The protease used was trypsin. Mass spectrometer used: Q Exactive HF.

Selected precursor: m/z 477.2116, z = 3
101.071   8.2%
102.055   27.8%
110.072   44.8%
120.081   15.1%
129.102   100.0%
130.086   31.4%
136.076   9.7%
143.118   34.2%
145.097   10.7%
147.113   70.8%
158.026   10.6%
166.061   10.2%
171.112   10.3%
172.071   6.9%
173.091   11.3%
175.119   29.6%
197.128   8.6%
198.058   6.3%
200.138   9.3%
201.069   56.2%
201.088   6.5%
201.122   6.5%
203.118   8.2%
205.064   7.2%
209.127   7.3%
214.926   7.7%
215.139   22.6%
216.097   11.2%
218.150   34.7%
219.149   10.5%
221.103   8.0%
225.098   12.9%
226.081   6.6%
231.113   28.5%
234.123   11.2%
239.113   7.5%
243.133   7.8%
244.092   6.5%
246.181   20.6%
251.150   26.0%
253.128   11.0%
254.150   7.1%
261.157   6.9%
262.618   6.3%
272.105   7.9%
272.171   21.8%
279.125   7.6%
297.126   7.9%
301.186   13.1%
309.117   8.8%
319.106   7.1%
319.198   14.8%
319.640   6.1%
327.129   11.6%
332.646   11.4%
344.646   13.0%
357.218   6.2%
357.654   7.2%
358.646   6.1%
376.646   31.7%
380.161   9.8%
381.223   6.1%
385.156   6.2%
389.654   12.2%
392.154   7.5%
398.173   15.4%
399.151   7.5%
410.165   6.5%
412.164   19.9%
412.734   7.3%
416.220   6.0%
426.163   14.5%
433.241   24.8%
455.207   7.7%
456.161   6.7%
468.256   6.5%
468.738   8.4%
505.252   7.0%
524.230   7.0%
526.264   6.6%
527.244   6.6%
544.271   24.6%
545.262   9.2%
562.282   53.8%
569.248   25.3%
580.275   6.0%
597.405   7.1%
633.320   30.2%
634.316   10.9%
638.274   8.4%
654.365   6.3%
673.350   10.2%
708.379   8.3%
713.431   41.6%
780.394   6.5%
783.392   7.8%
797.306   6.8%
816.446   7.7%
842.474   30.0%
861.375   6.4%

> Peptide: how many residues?
Its length is 12 residues.

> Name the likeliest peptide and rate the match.
IHM[Oxidation]GNC[Nethylmaleimide]AENTAK
Confidence: 99%

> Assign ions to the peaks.
102.055	E immonium
110.072	H immonium
129.102	y1-H2O
130.086	y1-NH3
147.113	y1
200.138	y2-H2O
201.122	y2-NH3
218.150	y2
251.150	b2
301.186	y3-H2O
319.106	int. M[Oxidation]GN
319.198	y3
426.163	b7-NH3^2
433.241	y4
455.207	b4
505.252	b5-CH4SO
544.271	y5-H2O
562.282	y5
569.248	b5
633.320	y6
797.306	b6
861.375	y7

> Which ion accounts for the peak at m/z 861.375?
The peak at m/z 861.375 is the ion y7, which here means the last 7 residues (CAENTAK), charge 1+.

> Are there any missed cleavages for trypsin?
Zero missed sites.

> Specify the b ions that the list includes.
b2, b4, b5 and b6.